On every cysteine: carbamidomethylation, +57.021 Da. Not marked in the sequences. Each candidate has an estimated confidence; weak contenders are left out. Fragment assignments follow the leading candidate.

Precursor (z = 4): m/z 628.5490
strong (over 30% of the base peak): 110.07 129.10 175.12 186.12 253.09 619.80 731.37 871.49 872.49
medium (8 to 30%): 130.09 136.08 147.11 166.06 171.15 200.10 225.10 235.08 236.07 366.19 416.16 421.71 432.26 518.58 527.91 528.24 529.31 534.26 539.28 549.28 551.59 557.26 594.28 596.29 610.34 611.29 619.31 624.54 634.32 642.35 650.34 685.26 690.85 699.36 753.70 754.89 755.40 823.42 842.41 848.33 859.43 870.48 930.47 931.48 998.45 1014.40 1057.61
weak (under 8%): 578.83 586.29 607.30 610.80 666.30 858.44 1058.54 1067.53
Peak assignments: 110.07 H immonium | 136.08 Y immonium | 175.12 y1 | 200.10 AQ internal | 225.10 a2 | 235.08 b2-18 | 253.09 b2 | 366.19 y6^2 | 416.16 b3 | 421.71 y7-17^2 | 432.26 y3 | 527.91 b13^3 | 528.24 b13^3+i | 534.26 y9^2 | 549.28 y14^3 | 551.59 b14^3 | 557.26 PSDKE internal | 594.28 b15^3 | 634.32 y5 | 666.30 b11^2 | 685.26 b6-18 | 690.85 y12^2 | 699.36 y18^3 | 731.37 y6 | 753.70 y19^3 | 754.89 y13^2 | 823.42 y14^2 | 842.41 y7-17 | 848.33 b7-18 | 859.43 y7 | 930.47 y8 | 1067.53 y9
ID: DHYDATYHKAEIHAQPSDKER
Conf.: almost certain
Theoretical neutral mass: 2510.1575 Da | Mass error: +3.8 ppm | Explained intensity: 50% | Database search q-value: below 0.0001 | Stretches of unproven order: D1-H2, D4-Y7, A10-E11, S17-D18, K19-E20

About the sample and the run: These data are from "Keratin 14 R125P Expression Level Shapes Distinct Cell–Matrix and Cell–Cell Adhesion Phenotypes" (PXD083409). Source organism: Homo sapiens. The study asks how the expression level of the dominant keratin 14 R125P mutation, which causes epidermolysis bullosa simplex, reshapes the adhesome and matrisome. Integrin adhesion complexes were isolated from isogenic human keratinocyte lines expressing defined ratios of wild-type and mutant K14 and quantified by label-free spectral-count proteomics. Conditions of this sample: material: integrin adhesion complexes from keratinocytes; time: 72 h culture; extract: DTBP-crosslinked integrin adhesion complex isolation, in-gel trypsin digestion. The digesting enzyme was trypsin. The instrument used was Q Exactive HF.